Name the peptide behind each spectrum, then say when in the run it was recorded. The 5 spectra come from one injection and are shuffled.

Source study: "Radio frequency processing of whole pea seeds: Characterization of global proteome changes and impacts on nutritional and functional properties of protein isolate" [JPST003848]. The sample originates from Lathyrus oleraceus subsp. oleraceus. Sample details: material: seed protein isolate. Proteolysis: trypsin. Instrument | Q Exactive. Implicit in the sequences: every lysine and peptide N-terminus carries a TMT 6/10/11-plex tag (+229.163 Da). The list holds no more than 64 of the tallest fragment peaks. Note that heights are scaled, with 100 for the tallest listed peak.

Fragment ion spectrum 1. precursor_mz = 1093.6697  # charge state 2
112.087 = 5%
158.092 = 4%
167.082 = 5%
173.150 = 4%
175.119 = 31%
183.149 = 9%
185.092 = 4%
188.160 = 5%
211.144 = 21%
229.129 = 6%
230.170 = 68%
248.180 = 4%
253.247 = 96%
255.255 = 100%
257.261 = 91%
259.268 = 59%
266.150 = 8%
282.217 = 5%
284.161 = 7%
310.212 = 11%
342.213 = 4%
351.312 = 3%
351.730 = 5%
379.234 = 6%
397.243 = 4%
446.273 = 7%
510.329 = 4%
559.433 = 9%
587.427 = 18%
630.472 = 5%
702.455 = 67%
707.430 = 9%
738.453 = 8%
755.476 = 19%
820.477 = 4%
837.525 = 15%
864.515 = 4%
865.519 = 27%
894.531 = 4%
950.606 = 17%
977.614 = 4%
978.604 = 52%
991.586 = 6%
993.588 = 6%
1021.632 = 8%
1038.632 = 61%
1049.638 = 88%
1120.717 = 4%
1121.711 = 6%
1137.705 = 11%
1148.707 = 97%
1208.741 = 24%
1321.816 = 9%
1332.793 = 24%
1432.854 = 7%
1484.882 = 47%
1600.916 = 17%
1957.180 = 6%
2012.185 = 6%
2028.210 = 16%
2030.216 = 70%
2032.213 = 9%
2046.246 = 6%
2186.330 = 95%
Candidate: KDYLAVPSVPLVSLAR
Conf.: 0.99
Identified fragments: 112.087 = Imm-R-NH3; 158.092 = y1-NH3; 167.082 = PS-H2O internal; 175.119 = y1; 183.149 = PL-CO internal; 185.092 = PS internal; 211.144 = PL internal; 229.129 = y2-NH3; 230.170 = whole tag; 266.150 = VPS-H2O internal; 284.161 = VPS internal; 310.212 = VPL internal; 342.213 = y3-NH3; 397.243 = SVPL internal; 446.273 = y4; 510.329 = PLVSL internal; 559.433 = a1; 587.427 = b1; 702.455 = b2; 707.430 = b9-H2O^2; 738.453 = y7-NH3; 755.476 = y7; 837.525 = a3; 865.519 = b3; 950.606 = a4; 978.604 = b4; 1038.632 = y10; 1049.638 = b5; 1120.717 = a6; 1137.705 = y11; 1148.707 = b6; 1208.741 = y12; 1321.816 = y13; 1332.793 = b8; 1484.882 = y14; 2186.330 = precursor
Recorded at 71.7 min

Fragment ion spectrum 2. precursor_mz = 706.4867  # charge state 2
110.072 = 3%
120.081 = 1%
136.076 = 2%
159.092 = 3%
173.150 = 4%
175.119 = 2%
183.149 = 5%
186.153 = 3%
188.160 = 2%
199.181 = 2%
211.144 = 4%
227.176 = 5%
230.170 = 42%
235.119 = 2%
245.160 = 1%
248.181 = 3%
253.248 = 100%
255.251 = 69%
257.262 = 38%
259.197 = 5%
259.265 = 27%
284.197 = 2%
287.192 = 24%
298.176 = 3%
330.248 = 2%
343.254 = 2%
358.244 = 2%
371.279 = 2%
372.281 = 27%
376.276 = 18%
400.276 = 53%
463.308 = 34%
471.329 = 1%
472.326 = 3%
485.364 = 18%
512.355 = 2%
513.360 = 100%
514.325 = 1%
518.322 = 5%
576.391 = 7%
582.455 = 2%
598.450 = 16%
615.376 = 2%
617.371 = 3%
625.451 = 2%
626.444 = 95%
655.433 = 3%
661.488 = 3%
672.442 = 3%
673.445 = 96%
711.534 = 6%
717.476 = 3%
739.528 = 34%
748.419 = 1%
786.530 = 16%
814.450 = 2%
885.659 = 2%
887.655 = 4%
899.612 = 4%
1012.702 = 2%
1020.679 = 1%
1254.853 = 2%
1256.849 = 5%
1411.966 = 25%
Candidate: GLLLIPISK
Conf.: 0.99
Identified fragments: 183.149 = IP-CO internal; 199.181 = LL-CO internal; 211.144 = IP internal; 227.176 = LL internal; 230.170 = whole tag; 259.197 = a1; 287.192 = b1; 298.176 = PIS internal; 372.281 = a2; 376.276 = y1; 400.276 = b2; 463.308 = y2; 485.364 = a3; 513.360 = b3; 576.391 = y3; 598.450 = a4; 626.444 = b4; 655.433 = y4-H2O; 673.445 = y4; 711.534 = a5; 739.528 = b5; 786.530 = y5; 899.612 = y6; 1012.702 = y7; 1411.966 = precursor
Recorded at 75.7 min

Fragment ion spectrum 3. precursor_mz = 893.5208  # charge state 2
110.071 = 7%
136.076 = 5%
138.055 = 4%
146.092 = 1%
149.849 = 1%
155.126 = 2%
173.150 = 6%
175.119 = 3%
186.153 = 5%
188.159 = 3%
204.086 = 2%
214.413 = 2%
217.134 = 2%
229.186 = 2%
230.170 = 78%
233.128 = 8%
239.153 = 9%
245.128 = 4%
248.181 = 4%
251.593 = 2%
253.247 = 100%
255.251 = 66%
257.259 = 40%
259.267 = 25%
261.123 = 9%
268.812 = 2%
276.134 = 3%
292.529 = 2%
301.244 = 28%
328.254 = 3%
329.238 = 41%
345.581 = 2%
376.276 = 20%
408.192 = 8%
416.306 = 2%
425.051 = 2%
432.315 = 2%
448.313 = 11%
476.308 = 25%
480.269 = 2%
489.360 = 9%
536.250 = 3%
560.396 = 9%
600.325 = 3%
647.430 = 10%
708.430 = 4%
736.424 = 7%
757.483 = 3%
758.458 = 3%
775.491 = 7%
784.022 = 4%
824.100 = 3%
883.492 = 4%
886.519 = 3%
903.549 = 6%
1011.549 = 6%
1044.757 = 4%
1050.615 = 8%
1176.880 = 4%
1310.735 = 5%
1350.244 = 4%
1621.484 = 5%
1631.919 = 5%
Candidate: VFPYFQQSALK
Conf.: 0.99
Identified fragments: 136.076 = Imm-Y; 230.170 = whole tag; 301.244 = a1; 329.238 = b1; 376.276 = y1; 408.192 = FPY internal; 448.313 = a2; 476.308 = b2; 489.360 = y2; 536.250 = PYFQ internal; 560.396 = y3; 647.430 = y4; 708.430 = a4; 736.424 = b4; 757.483 = y5-H2O; 758.458 = y5-NH3; 775.491 = y5; 883.492 = b5; 886.519 = y6-NH3; 903.549 = y6; 1011.549 = b6; 1050.615 = y7; 1310.735 = y9
Recorded at 68.4 min

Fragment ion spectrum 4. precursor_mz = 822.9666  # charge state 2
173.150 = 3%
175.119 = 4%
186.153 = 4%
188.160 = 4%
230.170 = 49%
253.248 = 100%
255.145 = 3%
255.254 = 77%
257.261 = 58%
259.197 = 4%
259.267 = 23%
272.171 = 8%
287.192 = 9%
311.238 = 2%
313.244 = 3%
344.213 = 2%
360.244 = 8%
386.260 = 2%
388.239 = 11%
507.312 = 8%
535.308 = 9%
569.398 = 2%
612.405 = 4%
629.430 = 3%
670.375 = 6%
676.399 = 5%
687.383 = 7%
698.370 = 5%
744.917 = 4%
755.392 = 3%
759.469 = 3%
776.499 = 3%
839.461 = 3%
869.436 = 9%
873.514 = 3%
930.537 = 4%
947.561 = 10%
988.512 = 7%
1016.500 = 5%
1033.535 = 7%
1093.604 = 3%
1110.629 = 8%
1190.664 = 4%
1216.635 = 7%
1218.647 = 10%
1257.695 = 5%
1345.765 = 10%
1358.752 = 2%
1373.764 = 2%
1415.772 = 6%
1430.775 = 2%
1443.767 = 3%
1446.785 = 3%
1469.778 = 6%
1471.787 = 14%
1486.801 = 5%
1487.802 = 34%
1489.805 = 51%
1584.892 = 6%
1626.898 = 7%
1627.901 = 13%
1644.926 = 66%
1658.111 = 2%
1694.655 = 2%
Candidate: GTFYGNFKPR
Conf.: 0.99
Identified fragments: 175.119 = y1; 230.170 = whole tag; 255.145 = y2-NH3; 259.197 = a1; 272.171 = y2; 287.192 = b1; 360.244 = a2; 388.239 = b2; 507.312 = a3; 535.308 = b3; 612.405 = y3-NH3; 629.430 = y3; 670.375 = a4; 687.383 = b8^2; 698.370 = b4; 755.392 = b5; 759.469 = y4-NH3; 776.499 = y4; 869.436 = b6; 873.514 = y5-NH3; 930.537 = y6-NH3; 947.561 = y6; 988.512 = a7; 1016.500 = b7; 1093.604 = y7-NH3; 1110.629 = y7; 1257.695 = y8; 1345.765 = a8; 1358.752 = y9; 1373.764 = b8; 1644.926 = precursor
Recorded at 43.0 min

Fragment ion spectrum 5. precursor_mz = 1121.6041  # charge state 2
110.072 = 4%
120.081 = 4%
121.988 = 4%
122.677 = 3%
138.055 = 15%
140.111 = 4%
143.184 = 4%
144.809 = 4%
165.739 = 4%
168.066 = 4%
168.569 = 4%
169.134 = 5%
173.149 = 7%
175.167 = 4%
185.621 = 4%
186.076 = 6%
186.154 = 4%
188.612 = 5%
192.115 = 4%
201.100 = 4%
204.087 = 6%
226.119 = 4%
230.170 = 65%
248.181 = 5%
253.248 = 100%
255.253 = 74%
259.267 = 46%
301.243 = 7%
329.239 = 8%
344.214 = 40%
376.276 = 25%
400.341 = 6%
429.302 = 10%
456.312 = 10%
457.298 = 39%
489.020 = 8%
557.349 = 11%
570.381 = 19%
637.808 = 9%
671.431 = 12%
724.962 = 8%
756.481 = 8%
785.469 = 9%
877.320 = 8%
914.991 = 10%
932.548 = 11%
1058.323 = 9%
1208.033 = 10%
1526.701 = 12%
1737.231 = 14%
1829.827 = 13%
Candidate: NLLTNFWGM[+15.9949]NLTTDK
Conf.: 0.99
Identified fragments: 120.081 = Imm-F; 230.170 = whole tag; 344.214 = b1; 376.276 = y1; 429.302 = a2; 457.298 = b2; 570.381 = b3; 671.431 = b4; 785.469 = b5; 932.548 = b6
Recorded at 77.7 min